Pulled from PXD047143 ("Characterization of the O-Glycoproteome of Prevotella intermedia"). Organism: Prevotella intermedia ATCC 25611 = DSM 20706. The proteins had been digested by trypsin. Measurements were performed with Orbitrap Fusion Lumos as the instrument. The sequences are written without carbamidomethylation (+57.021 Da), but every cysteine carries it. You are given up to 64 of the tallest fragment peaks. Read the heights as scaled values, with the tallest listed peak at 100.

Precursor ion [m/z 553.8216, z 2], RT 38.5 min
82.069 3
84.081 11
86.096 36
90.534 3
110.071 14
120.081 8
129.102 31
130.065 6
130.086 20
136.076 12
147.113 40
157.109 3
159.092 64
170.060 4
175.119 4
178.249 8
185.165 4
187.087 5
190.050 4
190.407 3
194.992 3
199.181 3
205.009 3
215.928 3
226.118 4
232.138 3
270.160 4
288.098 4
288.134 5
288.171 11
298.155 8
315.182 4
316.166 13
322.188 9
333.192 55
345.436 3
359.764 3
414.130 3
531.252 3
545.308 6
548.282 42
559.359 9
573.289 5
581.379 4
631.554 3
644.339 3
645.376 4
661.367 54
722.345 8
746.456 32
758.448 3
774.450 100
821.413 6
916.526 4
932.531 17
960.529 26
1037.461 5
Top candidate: RLYDLIWK (confidence 99%)
Mods: none
Precursor mass error: +0.2 ppm
Intensity explained: 76%
Bonds covered: 4 of 7
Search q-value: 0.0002
Taxon: Prevotella intermedia
Order not shown by the fragments: R1-D4
Fragment annotation:
* 147.113 = y_1
* 333.192 = y_2
* 559.359 = y_4
* 548.282 = b_4
* 661.367 = b_5
* 774.450 = b_6
* 960.529 = b_7
* 129.102 = y_1-18
* 130.086 = y_1-17
* 315.182 = y_2-18
* 316.166 = y_2-17
* 932.531 = y_7-18
* 531.252 = b_4-17
* 644.339 = b_5-17
* 746.456 = a_6
* 545.308 = parent-17^2
* 84.081 = imm K-17
* 86.096 = imm L/I
* 136.076 = imm Y
* 159.092 = imm W